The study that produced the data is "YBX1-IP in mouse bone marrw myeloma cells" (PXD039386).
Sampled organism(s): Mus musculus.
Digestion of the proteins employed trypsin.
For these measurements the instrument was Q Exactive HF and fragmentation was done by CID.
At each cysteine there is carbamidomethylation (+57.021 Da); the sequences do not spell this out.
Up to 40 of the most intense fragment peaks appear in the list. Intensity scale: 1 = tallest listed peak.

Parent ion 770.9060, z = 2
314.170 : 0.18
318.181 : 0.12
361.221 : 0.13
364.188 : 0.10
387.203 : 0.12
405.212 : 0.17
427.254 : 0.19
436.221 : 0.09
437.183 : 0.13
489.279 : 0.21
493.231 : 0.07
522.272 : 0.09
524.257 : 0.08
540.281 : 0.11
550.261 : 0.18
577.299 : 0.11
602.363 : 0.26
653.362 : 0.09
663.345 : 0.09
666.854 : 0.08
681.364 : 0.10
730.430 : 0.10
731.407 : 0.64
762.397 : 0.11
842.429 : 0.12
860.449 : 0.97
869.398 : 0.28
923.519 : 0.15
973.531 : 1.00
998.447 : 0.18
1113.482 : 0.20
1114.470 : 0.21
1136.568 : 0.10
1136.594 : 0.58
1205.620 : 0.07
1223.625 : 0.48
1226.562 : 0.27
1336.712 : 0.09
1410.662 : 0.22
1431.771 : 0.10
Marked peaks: [(361.221, "y3"), (489.279, "y4"), (602.363, "y5"), (731.407, "y6"), (860.449, "y7"), (973.531, "y8"), (1136.594, "y9"), (1223.625, "y10"), (1336.712, "y11"), (318.181, "b3"), (405.212, "b4"), (681.364, "b6"), (1205.620, "y10-18"), (387.203, "b4-18"), (550.261, "b5-18"), (663.345, "b6-18"), (653.362, "a6"), (762.397, "p-17(2+)"), (364.188, "int LSY"), (493.231, "int SYLE")]
Suggested sequence: GFLSYLEEIQSVR
Chance of being right: 0.99
Calculated mass: 1539.7933 Da; Mass error: +2.7 ppm; Share of listed intensity explained: 65%; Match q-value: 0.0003; Observed mass: 1539.797 Da